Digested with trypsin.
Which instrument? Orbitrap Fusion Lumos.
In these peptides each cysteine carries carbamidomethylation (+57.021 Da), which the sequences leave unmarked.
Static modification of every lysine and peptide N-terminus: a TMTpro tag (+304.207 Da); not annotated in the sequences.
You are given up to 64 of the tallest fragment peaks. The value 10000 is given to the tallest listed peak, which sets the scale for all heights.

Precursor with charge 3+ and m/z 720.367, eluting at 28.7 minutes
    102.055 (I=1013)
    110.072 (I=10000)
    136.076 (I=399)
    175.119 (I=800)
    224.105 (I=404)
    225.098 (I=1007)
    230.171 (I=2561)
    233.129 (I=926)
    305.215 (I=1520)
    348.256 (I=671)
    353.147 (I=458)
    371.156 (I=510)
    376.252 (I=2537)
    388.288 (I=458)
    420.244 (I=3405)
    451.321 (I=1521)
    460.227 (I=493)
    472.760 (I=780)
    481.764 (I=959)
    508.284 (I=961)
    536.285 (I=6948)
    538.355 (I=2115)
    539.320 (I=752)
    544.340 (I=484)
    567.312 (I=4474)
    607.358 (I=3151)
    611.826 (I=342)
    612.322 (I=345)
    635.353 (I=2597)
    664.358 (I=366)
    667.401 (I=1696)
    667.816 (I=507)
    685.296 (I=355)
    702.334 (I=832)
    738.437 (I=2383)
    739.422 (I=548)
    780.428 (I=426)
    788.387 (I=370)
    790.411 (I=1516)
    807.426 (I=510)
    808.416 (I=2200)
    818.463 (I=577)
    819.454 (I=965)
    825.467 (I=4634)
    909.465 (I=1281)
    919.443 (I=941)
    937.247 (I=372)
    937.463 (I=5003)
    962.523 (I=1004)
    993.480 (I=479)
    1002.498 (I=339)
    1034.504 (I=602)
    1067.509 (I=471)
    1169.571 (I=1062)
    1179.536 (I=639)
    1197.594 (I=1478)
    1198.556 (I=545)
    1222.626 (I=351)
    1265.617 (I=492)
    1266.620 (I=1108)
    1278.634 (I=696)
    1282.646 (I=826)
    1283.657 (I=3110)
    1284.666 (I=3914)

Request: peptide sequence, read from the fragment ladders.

From precursor m/z 720.367 and charge 3+, the neutral mass comes to 2158.079 Da.

With water plus a proton (19.018) as the starting point, the y ladder from the C-terminus reads:
y1 451.321: +432.303 = K(+304.21)
y2 538.355: +87.034 = S
y3 667.401: +129.046 = E
y4 738.437: +71.036 = A
y5 825.467: +87.030 = S
y6 962.523: +137.056 = H
y8 1222.626: +260.103 = maybe E + M, or L/I + M(+15.99), or P + Y; order not shown
From the end of the y ladder to the whole peptide (MH+): 936.46 = a gap, left open

Beginning at a proton (1.007), read the b ions from the N-terminus:
b1 420.244: +419.237 = D with the terminal +304.21
b2 567.312: +147.068 = F
b3 664.358: +97.046 = P
b5 808.416: +144.058 = maybe G + S; order not shown
b6 937.463: +129.047 = E
b7 1034.504: +97.041 = P

From b 1034.504, y 962.523 and the neutral mass: 163.07 = Y

Partial sequence: DFP<gap 144.058>EPYHSAESK.

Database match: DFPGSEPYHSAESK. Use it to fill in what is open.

The gap of 144.058 is GS, calculated 144.053.
Total: 2158.083 Da calculated, 2158.079 Da from the precursor.

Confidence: 90%
Assignments: 110.072 -> immonium H, 937.463 -> b6, 825.467 -> y5, 567.312 -> b2, 420.244 -> b1, 738.437 -> y4, 808.416 -> b5, 538.355 -> y2, 667.401 -> y3, 451.321 -> y1, 305.215 -> whole tag, 790.411 -> b5-H2O, 1197.594 -> b8, 909.465 -> a6, 102.055 -> immonium E, 225.098 -> internal HS, 962.523 -> y6, 481.764 -> y6++, 919.443 -> b6-H2O, 702.334 -> b10-H2O++, 472.760 -> y6-H2O++, 539.320 -> a2, 1034.504 -> b7, 371.156 -> internal PGSE, 667.816 -> b9++, 780.428 -> a5, 136.076 -> immonium Y, 788.387 -> y12-NH3++, 664.358 -> b3, 685.296 -> internal PYHSAE, 1222.626 -> y8, 612.322 -> y8++ M+1, 611.826 -> y8++